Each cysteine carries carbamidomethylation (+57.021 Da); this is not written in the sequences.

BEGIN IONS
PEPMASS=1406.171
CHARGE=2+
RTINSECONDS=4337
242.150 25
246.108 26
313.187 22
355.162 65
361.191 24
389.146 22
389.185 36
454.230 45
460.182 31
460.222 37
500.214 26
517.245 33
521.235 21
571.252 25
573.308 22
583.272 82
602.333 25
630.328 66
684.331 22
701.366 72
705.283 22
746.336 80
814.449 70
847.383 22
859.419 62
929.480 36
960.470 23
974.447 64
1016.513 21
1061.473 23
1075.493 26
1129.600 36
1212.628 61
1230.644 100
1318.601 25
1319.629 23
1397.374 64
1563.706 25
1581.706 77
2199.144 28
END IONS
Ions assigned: 521.235 y5 | 1581.706 y14 | 242.150 b2 +LQ | 313.187 b3 +A | 460.222 b4 +M(ox) | 517.245 b5 +G | 630.328 b6 +I | 701.366 b7 +A | 814.449 b8 +I | 929.480 b9 +D | 1016.513 b10 +S | 1129.600 b11 +L | 1230.644 b12 +T | 246.108 y3-H2O | 705.283 y7-H2O | 1563.706 y14-H2O | 500.214 b5-NH3 | 684.331 b7-NH3 | 1212.628 b12-H2O | 602.333 a6 | 355.162 internal PEQ | 389.146 internal N(deam)SW | 389.185 internal AM(ox)GI | 454.230 internal PEQV | 460.182 internal N(deam)SWA | 583.272 internal PEQVE | 746.336 internal PEQVEY
First choice: LQAM(ox)GIAIDSLTPEQVEYIN(deam)SWASGT
Posterior probability: 75%
Other contenders: LQAM(ox)GIAIDSLTPEQ(deam)VEYINSWASGT [10%]

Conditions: The sample comes from Synechocystis sp. PCC 6803 substr. GT-I. Digestion: trypsin. Instrument: Q Exactive HF; fragmentation: HCD.